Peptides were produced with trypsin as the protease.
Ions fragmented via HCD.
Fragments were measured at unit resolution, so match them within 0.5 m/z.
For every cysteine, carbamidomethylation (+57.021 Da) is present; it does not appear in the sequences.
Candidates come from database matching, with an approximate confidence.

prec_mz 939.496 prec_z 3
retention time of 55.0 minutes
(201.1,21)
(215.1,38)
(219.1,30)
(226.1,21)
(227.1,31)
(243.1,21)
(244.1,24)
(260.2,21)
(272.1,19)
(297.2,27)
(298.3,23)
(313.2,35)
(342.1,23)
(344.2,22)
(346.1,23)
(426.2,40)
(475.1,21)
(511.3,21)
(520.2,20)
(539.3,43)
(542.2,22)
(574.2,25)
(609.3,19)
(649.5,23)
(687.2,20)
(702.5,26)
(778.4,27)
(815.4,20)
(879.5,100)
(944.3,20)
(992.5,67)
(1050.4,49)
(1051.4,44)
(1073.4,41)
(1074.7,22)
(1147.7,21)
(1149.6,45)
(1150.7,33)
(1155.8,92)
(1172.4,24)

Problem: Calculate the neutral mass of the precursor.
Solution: 2815.466 Da, calculated as (m/z − 1.00728) × 3.

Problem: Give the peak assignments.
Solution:
542.2,y4
815.4,y6 +LC
944.3,y7 +E
1073.4,y8 +E
1172.4,y9 +V
313.2,b3 +KLA
426.2,b4 +I
539.3,b5 +L
1147.7,b11
574.2,b11++
687.2,b13++ +PE
992.5,b19-H2O++
511.3,a5

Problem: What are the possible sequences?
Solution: KLAILPQSPQAPEGLTVEELCYFGR, probability 0.99

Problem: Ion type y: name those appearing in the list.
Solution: y4, y6, y7, y8 and y9.

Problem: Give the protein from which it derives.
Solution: Fe(3+)-citrate import ATP-binding protein YfmF (yfmF, O34510), residues 78 to 102.

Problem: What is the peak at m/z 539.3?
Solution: The peak at m/z 539.3 is assigned to b5, which represents the first 5 residues (KLAIL), charge 1+.